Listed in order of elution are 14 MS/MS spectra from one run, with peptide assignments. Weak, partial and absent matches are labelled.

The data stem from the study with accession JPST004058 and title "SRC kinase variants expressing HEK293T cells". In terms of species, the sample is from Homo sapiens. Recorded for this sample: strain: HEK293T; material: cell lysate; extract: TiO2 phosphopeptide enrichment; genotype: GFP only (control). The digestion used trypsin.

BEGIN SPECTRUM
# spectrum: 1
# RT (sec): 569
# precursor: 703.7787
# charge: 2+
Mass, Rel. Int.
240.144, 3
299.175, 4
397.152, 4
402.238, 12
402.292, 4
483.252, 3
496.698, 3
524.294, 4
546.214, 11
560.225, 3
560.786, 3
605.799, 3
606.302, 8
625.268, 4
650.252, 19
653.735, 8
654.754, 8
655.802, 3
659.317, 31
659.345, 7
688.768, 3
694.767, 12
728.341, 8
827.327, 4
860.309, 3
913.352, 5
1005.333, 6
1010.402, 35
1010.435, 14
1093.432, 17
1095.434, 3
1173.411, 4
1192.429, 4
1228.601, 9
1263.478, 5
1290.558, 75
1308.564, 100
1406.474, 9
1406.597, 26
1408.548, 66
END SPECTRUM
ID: SKT[Phospho]PSS[Phospho]PC[Carbamidomethyl]PASK (confidence 0.80); else S[Phospho]KTPSS[Phospho]PC[Carbamidomethyl]PASK (confidence 0.15)
Positional isomers that this scan does not fully resolve.
Source protein: Inner centromere protein (INCENP, Q9NQS7)
Labelled peaks under the best match:
- y4, 402.238
- y6 +PC[Carbamidomethyl], 659.317
- y8 +SS[Phospho], 913.352
- y9 +P, 1010.402
- b3 +SKT[Phospho], 397.152
- b8, 1005.333
- b10 +PA, 1173.411
- y7-H3PO4, 728.341
- y9-H2O++, 496.698
- y10-H3PO4, 1093.432
- b3-H3PO4, 299.175
- b5-H3PO4, 483.252
- b6-H3PO4, 650.252
- prec-H2O++, 694.767

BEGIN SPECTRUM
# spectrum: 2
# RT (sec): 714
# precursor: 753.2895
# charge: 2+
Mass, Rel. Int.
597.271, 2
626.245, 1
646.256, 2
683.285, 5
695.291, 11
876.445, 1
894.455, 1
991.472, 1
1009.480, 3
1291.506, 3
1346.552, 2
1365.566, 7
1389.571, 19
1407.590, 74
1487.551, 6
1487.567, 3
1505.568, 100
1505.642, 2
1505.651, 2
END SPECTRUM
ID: [Acetyl]-GDS[Phospho]DDEYDRRR (confidence 0.90)
Modifications: acetylation on the N-terminus and phosphorylation on S3; Calculated monoisotopic mass: 1504.5580 Da; Source protein: Serrate RNA effector molecule homolog (SRRT, Q9BXP5)
Labelled peaks:
- y6, 894.455
- y7 +D, 1009.480
- y9 +S[Phospho]D, 1291.506
- y9++, 646.256
- y6-H2O, 876.445
- y7-H2O, 991.472
- y9-H3PO4++, 597.271
- prec, 1505.568

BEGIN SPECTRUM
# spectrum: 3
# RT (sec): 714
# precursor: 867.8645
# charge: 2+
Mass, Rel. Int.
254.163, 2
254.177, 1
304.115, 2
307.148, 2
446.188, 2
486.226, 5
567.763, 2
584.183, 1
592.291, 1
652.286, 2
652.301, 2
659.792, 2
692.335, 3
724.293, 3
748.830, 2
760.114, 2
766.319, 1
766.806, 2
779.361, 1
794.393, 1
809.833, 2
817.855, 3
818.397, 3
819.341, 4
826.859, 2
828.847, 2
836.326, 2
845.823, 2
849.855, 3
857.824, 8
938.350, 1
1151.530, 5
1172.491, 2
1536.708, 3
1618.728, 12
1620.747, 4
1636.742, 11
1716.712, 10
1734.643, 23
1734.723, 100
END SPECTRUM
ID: LTDSS[Phospho]PSSTSTSNSQR (confidence 0.40); else LTDS[Phospho]SPSSTSTSNSQR (confidence 0.15); else other (confidence 0.45)
Positional isomers that this scan does not fully resolve.
Labelled peaks under the best match:
- y6, 692.335
- y7 +S, 779.361
- y11, 1151.530
- y11-NH3++, 567.763
- b5-H3PO4, 486.226
- b9-H2O, 938.350
- prec, 1734.723

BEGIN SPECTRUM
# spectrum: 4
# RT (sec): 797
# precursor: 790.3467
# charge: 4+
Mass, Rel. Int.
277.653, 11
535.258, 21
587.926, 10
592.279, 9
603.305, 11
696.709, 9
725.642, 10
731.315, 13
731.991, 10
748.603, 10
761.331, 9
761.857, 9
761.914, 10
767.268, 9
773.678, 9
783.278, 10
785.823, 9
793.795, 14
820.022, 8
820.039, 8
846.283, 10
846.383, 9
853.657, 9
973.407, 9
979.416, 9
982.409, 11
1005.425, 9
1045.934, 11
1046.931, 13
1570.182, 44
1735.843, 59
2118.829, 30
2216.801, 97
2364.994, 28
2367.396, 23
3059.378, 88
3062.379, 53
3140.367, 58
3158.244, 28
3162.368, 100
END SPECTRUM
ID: RGSQNSSEHRPPAS[Phospho]STSEDVKAS[Phospho]PSSANK (confidence 0.10); else RGSQNSSEHRPPASS[Phospho]TSEDVKAS[Phospho]PSSANK (confidence 0.10); else RGSQNSSEHRPPASSTS[Phospho]EDVKAS[Phospho]PSSANK (confidence 0.10); else RGS[Phospho]QNSSEHRPPASSTSEDVKAS[Phospho]PSSANK (confidence 0.05); else other (confidence 0.65)
Positional isomers that this scan does not fully resolve.
Labelled peaks under the best match:
- y6, 603.305
- y11++, 592.279
- y27+++, 982.409
- b8, 846.383
- b19++, 1045.934
- y15-NH3++, 785.823
- b18-H2O++, 979.416

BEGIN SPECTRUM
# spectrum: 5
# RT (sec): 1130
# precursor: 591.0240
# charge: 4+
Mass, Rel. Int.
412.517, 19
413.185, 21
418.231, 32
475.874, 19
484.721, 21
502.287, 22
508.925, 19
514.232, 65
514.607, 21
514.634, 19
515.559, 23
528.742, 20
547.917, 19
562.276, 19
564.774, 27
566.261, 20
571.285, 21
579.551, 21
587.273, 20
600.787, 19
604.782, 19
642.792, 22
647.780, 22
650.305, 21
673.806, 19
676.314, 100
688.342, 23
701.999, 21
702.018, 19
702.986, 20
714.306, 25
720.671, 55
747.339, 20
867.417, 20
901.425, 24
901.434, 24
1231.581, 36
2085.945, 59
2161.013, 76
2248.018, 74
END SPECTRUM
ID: NS[Phospho]GPQGPRRTPTMPQEEAAEK (confidence 0.55); else NSGPQGPRRT[Phospho]PTMPQEEAAEK (confidence 0.30); else other (confidence 0.15)
Positional isomers that this scan does not fully resolve.
Source protein: Isoform 2 of Cyclin-dependent kinase 12 (CDK12, Q9NYV4-2)
Labelled peaks under the best match:
- y4, 418.231
- y6 +EE, 676.314
- y8 +PQ, 901.425
- b10++, 566.261
- b19, 2085.945

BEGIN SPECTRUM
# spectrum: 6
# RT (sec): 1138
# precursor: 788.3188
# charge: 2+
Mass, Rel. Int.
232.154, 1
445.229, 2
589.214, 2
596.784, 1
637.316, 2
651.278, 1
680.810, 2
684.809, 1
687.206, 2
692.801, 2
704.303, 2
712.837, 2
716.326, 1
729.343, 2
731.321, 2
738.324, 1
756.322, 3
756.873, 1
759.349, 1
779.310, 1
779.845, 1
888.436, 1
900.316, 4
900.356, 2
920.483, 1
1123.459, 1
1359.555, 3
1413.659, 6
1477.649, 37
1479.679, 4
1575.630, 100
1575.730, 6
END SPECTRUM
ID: TDS[Phospho]TSDGRPAWM[Oxidation]R (confidence 0.70); else T[Phospho]DSTSDGRPAWM[Oxidation]R (confidence 0.15); else other (confidence 0.15)
Positional isomers that this scan does not fully resolve.
Source protein: Cytoplasmic dynein 1 heavy chain 1 (DYNC1H1, Q14204)
Labelled peaks under the best match:
- y7++, 445.229
- y10++ +TSD, 596.784
- y11 +S[Phospho], 1359.555
- b8, 900.316
- b6-H3PO4, 589.214
- prec-CH4SO++, 756.322
- prec-H2O++, 779.310
- prec, 1575.630

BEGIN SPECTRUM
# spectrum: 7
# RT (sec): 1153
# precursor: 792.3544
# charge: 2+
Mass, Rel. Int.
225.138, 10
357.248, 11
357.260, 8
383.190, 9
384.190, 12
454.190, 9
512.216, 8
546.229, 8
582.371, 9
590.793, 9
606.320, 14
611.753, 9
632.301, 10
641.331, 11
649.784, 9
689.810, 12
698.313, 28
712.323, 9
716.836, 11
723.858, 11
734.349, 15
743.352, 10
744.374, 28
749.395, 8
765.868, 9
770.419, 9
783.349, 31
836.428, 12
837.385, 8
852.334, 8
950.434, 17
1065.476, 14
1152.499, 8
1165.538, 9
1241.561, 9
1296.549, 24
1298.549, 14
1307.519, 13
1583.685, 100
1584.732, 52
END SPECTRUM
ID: STVGSSDNSS[Phospho]PQPLK (confidence 0.85); else STVGSSDNS[Phospho]SPQPLK (confidence 0.15)
Positional isomers that this scan does not fully resolve.
Modifications: phosphorylation on S10; Calculated monoisotopic mass: 1582.6876 Da; Source protein: Doublecortin domain-containing protein 2 (DCDC2, Q9UHG0)
Labelled peaks under the best match:
- y3 +PLK, 357.248
- y5 +PQ, 582.371
- y8 +NSS[Phospho], 950.434
- y9 +D, 1065.476
- y10 +S, 1152.499
- y12 +GS, 1296.549
- y13++ +V, 698.313
- y11-NH3++, 611.753
- y13-NH3++, 689.810
- prec-H3PO4++, 743.352
- prec-H2O++, 783.349

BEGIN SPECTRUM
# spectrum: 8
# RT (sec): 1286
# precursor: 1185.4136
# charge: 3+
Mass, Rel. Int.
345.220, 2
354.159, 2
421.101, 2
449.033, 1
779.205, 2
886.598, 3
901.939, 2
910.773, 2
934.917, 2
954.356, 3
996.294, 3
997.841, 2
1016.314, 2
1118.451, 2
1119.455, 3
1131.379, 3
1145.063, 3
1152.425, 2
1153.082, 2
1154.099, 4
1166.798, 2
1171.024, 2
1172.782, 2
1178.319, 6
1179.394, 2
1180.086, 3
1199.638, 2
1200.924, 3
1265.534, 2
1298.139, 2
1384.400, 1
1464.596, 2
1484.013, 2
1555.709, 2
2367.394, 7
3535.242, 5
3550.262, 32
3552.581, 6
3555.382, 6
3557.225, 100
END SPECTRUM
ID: YC[Carbamidomethyl]S[Phospho]EHS[Phospho]VNEHEDGDGDDDEGDDEEWKPTK (confidence 0.35); else Y[Phospho]C[Carbamidomethyl]SEHS[Phospho]VNEHEDGDGDDDEGDDEEWKPTK (confidence 0.10); else Y[Phospho]C[Carbamidomethyl]S[Phospho]EHSVNEHEDGDGDDDEGDDEEWKPTK (confidence 0.05); else other (confidence 0.50)
Positional isomers that this scan does not fully resolve.
Labelled peaks under the best match:
- y3 +PTK, 345.220
- y17++, 954.356
- b16++, 996.294
- y21-NH3++, 1200.924
- prec-H2O+++, 1179.394

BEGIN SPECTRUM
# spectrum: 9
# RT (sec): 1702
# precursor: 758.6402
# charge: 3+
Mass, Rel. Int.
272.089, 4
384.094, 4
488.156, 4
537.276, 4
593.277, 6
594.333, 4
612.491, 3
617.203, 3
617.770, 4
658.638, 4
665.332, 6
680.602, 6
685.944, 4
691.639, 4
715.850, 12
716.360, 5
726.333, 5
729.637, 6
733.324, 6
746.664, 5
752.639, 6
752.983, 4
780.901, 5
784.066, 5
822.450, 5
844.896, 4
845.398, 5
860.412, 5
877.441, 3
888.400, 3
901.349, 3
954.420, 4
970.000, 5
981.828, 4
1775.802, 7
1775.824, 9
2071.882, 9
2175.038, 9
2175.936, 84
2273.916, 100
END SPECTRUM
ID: S[Phospho]DSESEEEDLPVGEEVC[Carbamidomethyl]KR (confidence 0.65); else SDS[Phospho]ESEEEDLPVGEEVC[Carbamidomethyl]KR (confidence 0.20)
Positional isomers that this scan does not fully resolve.
Source protein: Insulin receptor substrate 4 (IRS4, O14654)
Labelled peaks under the best match:
- y9++, 537.276
- y12++ +EDL, 715.850
- y14++ +EE, 844.896
- y15 +S, 1775.802
- y15++, 888.400
- b3-H3PO4, 272.089
- b5-H3PO4, 488.156
- b6-H3PO4, 617.203
- prec-H2O+++, 752.639
- prec, 2273.916
- y14++ isotope, 845.398

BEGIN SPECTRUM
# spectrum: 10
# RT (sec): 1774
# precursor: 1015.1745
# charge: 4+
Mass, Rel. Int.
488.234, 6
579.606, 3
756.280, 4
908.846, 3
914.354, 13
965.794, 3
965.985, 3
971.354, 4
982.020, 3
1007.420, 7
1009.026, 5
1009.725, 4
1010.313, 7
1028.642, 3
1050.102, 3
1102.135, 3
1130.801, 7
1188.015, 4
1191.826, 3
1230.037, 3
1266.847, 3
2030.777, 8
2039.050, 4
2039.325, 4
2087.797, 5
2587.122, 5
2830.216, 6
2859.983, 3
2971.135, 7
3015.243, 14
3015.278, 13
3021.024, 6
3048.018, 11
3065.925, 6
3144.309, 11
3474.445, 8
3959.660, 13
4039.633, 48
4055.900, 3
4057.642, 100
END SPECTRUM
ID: KDDENIPMETEETHLEETTESQQNGEEGTST[Phospho]PEDK (confidence 0.35); else KDDENIPMETEETHLEETTESQQNGEEGTS[Phospho]TPEDK (confidence 0.20); else other (confidence 0.45)
Positional isomers that this scan does not fully resolve.
Labelled peaks under the best match:
- y4, 488.234
- y6 +ST[Phospho], 756.280
- y8 +GT, 914.354
- b21++, 1230.037
- b22 +Q, 2587.122
- b26, 3015.278
- b27 +E, 3144.309

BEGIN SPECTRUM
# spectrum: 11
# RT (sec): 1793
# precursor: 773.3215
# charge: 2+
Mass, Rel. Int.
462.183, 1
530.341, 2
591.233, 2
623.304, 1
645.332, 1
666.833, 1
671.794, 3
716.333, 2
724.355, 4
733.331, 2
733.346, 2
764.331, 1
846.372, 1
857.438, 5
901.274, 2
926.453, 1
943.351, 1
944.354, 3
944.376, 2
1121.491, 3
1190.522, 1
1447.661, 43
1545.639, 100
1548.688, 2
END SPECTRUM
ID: TRS[Phospho]PS[Phospho]PDDILER (confidence 0.85); else T[Phospho]RSPS[Phospho]PDDILER (confidence 0.05)
Positional isomers that this scan does not fully resolve.
Modifications: phosphorylation on S3 and phosphorylation on S5; Calculated monoisotopic mass: 1544.6273 Da; Source protein: Serine/threonine-protein kinase PRP4 homolog (PRP4K, Q13523)
Labelled peaks under the best match:
- y7, 857.438
- y9 +PS[Phospho], 1121.491
- b7, 901.274
- y8-H3PO4, 926.453
- y10-H3PO4, 1190.522
- b5-H3PO4, 591.233
- prec-H2O++, 764.331
- prec, 1545.639

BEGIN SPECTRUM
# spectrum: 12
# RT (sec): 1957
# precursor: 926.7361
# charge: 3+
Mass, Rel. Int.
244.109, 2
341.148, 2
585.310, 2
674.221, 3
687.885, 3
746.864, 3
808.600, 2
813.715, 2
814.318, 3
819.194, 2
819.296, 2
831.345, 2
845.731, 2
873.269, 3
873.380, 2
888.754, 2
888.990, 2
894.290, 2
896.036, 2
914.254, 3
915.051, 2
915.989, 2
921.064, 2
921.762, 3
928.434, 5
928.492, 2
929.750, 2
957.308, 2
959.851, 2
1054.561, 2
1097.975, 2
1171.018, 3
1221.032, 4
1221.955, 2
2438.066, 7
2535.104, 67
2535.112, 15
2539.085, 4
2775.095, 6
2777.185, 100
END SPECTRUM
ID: DQPPFGDSDDSVEADKSS[Phospho]PGIHLER (confidence 0.35); else DQPPFGDSDDSVEADKS[Phospho]SPGIHLER (confidence 0.10); else DQPPFGDS[Phospho]DDSVEADKSSPGIHLER (confidence 0.05); else other (confidence 0.50)
Positional isomers that this scan does not fully resolve.
Labelled peaks under the best match:
- y21++, 1171.018
- y22 +P, 2438.066
- y23 +P, 2535.104
- b3 +DQP, 341.148
- prec-NH3+++, 921.064

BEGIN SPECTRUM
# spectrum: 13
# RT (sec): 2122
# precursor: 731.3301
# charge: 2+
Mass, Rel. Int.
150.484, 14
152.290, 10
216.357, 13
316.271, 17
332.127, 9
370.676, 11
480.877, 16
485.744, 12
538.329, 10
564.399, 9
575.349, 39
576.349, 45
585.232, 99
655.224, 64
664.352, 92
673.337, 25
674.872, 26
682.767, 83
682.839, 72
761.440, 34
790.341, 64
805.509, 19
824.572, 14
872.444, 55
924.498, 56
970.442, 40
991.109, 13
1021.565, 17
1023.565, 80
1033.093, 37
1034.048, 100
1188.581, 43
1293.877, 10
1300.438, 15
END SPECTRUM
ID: ESGS[Phospho]PYSVLVDTK (confidence 0.70); else ES[Phospho]GSPYSVLVDTK (confidence 0.15)
Positional isomers that this scan does not fully resolve.
Source protein: Zinc finger protein 652 (ZNF652, Q9Y2D9)
Labelled peaks under the best match:
- y5, 575.349
- y7 +SV, 761.440
- y8 +Y, 924.498
- y9 +P, 1021.565

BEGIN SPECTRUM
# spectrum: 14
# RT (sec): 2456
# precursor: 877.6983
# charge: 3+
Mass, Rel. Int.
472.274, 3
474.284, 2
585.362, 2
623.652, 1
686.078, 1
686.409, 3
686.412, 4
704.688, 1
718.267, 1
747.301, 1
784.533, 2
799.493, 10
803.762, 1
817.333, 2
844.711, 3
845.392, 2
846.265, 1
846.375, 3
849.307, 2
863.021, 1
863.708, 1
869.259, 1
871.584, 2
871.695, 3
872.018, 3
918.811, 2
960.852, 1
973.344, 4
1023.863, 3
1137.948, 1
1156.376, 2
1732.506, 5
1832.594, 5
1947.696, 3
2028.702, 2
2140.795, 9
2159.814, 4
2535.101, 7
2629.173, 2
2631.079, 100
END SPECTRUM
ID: EKKC[Carbamidomethyl]S[Phospho]Y[Phospho]TEDAQC[Carbamidomethyl]IDGTIEVPK (confidence 0.35); else EKKC[Carbamidomethyl]SY[Phospho]T[Phospho]EDAQC[Carbamidomethyl]IDGTIEVPK (confidence 0.15); else EKKC[Carbamidomethyl]S[Phospho]YT[Phospho]EDAQC[Carbamidomethyl]IDGTIEVPK (confidence 0.10); else other (confidence 0.40)
Positional isomers that this scan does not fully resolve.
Labelled peaks under the best match:
- y4, 472.274
- y5 +I, 585.362
- y6 +T, 686.409
- b15++, 973.344
- b16++ +T, 1023.863
- b17 +I, 2159.814
- b16-H2O, 2028.702
- prec-H2O+++, 871.695
- prec-NH3+++, 872.018
- prec, 2631.079